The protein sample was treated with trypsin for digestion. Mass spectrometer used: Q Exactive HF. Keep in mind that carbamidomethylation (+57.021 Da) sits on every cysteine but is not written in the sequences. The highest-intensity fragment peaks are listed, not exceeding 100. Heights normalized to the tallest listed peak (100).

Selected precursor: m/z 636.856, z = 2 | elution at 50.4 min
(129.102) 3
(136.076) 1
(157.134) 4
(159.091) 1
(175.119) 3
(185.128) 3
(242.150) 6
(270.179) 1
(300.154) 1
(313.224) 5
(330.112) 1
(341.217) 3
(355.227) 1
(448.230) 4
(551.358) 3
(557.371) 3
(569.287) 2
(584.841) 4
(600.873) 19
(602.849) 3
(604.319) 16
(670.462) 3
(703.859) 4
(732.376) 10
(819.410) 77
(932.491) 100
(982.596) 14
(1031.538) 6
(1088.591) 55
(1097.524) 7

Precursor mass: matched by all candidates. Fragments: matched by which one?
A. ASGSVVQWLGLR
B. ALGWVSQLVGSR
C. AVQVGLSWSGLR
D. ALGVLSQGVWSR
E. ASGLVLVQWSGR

The answer is D, ALGVLSQGVWSR. Number of matched b and y ions: 1 for A, 4 for B, 1 for C, 10 for D and 2 for E.

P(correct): 99%
Peak labels: 157.134 a2, 159.091 imm W, 175.119 y1, 185.128 b2, 242.150 b3, 270.179 internal-LGV, 313.224 a4, 341.217 b4, 448.230 y3, 604.319 y5, 732.376 y6, 819.410 y7, 932.491 y8, 1088.591 y10